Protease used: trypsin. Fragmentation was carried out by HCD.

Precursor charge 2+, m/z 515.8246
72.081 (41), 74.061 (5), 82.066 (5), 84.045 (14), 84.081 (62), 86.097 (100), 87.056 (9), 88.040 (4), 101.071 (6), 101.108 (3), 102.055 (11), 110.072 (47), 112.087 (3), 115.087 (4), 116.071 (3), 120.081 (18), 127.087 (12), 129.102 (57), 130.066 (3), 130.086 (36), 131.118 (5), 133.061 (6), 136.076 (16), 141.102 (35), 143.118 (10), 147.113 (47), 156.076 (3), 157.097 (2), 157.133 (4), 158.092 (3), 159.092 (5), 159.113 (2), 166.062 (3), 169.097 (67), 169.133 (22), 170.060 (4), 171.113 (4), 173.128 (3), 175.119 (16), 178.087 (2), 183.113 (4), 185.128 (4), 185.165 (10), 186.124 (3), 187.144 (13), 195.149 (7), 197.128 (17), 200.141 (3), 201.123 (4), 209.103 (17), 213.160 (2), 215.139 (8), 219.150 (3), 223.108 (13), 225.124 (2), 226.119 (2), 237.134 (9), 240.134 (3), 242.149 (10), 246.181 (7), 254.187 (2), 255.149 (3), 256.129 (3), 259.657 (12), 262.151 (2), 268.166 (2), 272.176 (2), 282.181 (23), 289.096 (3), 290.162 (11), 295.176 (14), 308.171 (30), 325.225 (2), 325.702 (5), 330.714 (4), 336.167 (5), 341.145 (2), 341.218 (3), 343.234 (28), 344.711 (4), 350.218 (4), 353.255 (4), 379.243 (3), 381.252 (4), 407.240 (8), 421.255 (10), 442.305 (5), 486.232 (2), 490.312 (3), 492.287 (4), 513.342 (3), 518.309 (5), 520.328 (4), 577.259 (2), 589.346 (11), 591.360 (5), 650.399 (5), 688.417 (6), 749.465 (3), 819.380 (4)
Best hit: PAIVHAVPVK (99%)
Calculated monoisotopic mass: 1029.6335 Da
Explained intensity: 72%
Cleavages seen: 8 of 9
Measured neutral mass: 1029.635 Da
Peptide ends: one end was not made by the enzyme
Stretches of unproven order: P1-A2
Ions assigned: immonium L/I at 86.10, b2 at 169.10, immonium K-NH3 at 84.08, y1-H2O at 129.10, y1 at 147.11, immonium H at 110.07, immonium V at 72.08, y1-NH3 at 130.09, a2 at 141.10, internal VHA at 308.17, y3 at 343.23, b3 at 282.18, internal VP-CO at 169.13, internal VP at 197.13, internal HA at 209.10, b6 2+ at 295.18, b5 2+ at 259.66, b6 at 589.35, internal AV-CO at 143.12, internal IV-CO at 185.17, internal AIVH at 421.26, internal VH at 237.13, internal VHAV at 407.24, y2 at 246.18, b7 at 688.42, y4 at 442.31, b5 at 518.31, y6 at 650.40, y6 2+ at 325.70, b7 2+ at 344.71, internal AI at 185.13, a4 at 353.26, b4 at 381.25, internal AI-CO at 157.13, internal AV at 171.11, internal IVH at 350.22, y5 at 513.34, y7 at 749.47, immonium K at 101.11, a5 at 490.31, internal AVP at 268.17, a3 at 254.19, y3-H2O at 325.23, internal IV at 213.16